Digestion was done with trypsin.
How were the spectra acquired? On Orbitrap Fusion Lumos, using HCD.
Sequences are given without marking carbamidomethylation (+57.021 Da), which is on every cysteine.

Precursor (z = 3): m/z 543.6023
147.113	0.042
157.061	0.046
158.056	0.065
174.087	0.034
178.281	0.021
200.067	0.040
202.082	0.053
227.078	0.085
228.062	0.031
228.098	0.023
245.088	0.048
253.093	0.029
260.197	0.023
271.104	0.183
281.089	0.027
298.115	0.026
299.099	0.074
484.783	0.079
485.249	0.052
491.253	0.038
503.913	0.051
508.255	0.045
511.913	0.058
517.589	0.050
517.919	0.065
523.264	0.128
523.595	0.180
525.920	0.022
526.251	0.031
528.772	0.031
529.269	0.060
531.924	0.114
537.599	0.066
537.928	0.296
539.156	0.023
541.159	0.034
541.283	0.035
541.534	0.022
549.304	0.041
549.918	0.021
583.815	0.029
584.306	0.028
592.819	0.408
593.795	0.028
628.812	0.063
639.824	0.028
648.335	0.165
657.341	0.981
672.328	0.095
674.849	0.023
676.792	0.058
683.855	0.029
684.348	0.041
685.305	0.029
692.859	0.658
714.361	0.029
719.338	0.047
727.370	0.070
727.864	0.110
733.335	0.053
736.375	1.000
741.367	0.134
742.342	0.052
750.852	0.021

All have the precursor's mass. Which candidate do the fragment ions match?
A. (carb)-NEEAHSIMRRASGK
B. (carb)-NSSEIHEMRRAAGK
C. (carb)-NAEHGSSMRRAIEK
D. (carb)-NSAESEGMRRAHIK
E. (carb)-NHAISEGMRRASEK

Selected: D, (carb)-NSAESEGMRRAHIK.

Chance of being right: 85%
Labelled peaks: 147.113 y1, 260.197 y2, 484.783 y8 2+, 549.304 y9 2+, 592.819 y10 2+, 657.341 y11 2+, 692.859 y12 2+, 736.375 y13 2+, 491.253 y13 3+, 158.056 b1, 245.088 b2, 685.305 b12 2+, 583.815 y10-H2O 2+, 584.306 y10-NH3 2+, 648.335 y11-H2O 2+, 683.855 y12-H2O 2+, 684.348 y12-NH3 2+, 727.370 y13-H2O 2+, 727.864 y13-NH3 2+, 227.078 b2-H2O, 228.062 b2-NH3, 298.115 b3-H2O, 299.099 b3-NH3, 676.792 b12-NH3 2+, 733.335 b13-NH3 2+, 537.599 precursor-H2O 3+, 537.928 precursor-NH3 3+